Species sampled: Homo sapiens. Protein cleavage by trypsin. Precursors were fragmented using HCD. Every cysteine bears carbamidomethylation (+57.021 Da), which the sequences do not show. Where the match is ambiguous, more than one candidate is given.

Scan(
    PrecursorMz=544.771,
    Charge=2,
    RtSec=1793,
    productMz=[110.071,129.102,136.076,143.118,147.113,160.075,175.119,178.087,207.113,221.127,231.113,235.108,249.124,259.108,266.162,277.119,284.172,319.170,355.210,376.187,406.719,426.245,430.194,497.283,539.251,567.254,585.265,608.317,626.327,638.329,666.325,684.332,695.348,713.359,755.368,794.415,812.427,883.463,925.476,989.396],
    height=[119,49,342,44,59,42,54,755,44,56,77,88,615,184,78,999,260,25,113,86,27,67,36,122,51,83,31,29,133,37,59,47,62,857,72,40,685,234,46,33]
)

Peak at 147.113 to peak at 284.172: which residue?
The residue mass of histidine (H) is 137.059, which matches the gap of 137.059.

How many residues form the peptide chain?
It contains 10 residues.

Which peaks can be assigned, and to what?
147.113 -> y1, 284.172 -> y2, 355.210 -> y3, 426.245 -> y4, 497.283 -> y5, 626.327 -> y6, 713.359 -> y7, 812.427 -> y8, 406.719 -> y8++, 883.463 -> y9, 277.119 -> b2, 376.187 -> b3, 129.102 -> y1-H2O, 266.162 -> y2-H2O, 608.317 -> y6-H2O, 695.348 -> y7-H2O, 794.415 -> y8-H2O, 259.108 -> b2-H2O, 178.087 -> a1, 249.124 -> a2, 110.071 -> imm(H), 136.076 -> imm(Y)

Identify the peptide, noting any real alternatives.
[Acetyl]-YAVSEAAAHK 0.99

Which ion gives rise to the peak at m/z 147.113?
Peak at m/z 147.113, assigned y1: the last residue (K), charge 1+.